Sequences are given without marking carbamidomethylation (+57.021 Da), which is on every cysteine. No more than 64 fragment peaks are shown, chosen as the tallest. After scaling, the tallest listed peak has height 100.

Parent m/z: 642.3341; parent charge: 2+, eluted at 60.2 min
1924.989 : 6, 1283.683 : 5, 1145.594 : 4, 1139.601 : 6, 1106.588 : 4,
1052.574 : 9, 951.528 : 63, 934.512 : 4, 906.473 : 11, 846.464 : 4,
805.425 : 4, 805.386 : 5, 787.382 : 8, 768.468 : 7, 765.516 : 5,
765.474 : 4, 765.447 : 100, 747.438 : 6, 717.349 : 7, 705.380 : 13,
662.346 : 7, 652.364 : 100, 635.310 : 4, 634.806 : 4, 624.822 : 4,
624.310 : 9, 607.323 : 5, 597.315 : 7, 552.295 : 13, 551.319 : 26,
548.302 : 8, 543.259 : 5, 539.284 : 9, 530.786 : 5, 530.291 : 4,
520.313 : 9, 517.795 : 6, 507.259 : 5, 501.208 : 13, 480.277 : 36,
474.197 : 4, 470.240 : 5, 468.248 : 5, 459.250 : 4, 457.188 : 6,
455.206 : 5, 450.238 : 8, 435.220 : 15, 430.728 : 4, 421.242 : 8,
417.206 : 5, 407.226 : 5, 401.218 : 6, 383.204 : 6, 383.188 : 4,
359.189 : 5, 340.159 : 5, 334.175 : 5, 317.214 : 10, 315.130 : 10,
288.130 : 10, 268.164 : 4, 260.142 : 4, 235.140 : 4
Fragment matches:
y3+ +VAK: 317.214
y4+ +Y: 480.277
y5+ +A: 551.319
y6+ +T: 652.364
y7+ +L: 765.447
y8+ +W: 951.528
y9+ +T: 1052.574
y10+ +S: 1139.601
y7-H2O+: 747.438
y8-NH3+: 934.512
y9-H2O++: 517.795
b4-H2O+: 315.130
b5-H2O+: 501.208
internal AYV: 334.175
internal TWL-H2O: 383.204
internal TWL: 401.218
internal TAYV: 435.220
Hits:
- GSSTWLTAYVAK	99%
Mass error: -1.6 ppm; Share of listed intensity explained: 60%; Cleavages seen: 8 of 11; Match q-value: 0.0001

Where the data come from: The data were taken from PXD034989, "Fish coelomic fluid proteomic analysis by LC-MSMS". The digest was prepared with trypsin. Acquisition was done on timsTOF Pro.